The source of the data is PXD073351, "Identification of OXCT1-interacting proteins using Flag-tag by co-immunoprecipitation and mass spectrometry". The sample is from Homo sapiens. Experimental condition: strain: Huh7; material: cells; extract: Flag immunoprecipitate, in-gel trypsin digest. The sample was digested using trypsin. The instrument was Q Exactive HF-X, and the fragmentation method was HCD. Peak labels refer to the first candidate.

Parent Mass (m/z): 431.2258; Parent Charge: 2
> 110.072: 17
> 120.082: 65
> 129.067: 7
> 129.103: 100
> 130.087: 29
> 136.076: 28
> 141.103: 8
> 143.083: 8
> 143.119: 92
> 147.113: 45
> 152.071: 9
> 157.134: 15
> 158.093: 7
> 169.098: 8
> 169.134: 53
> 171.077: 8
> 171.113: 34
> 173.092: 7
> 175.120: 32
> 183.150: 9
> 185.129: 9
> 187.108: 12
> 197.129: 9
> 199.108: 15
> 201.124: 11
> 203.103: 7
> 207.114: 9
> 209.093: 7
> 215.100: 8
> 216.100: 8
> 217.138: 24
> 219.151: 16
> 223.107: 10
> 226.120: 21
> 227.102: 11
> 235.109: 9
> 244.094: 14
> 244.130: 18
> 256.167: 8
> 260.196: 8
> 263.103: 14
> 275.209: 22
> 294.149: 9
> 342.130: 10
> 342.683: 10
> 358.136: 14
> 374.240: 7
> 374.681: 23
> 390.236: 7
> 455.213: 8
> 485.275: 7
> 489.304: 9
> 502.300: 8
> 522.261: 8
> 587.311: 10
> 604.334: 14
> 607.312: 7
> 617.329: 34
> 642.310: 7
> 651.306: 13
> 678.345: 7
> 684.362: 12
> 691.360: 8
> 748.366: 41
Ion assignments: y1-H2O = 129.103, y1 = 147.113, y6 = 748.366, y1-NH3 = 130.087, y6 2+ = 374.681, y5 = 651.306, y6-CH4SO = 684.362, y6-CH4SO 2+ = 342.683, a2 = 183.150, y2 = 294.149, y4 = 522.261, b4 = 455.213
Candidates, best first: {"LPEDIM(ox)K": 0.99}
Mass error: +6.6 ppm; Explained intensity: 27%; Bonds covered: 6 of 6; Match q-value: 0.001; From protein: Interferon regulatory factor 1 (IRF1, P10914); Protein positions: 233-239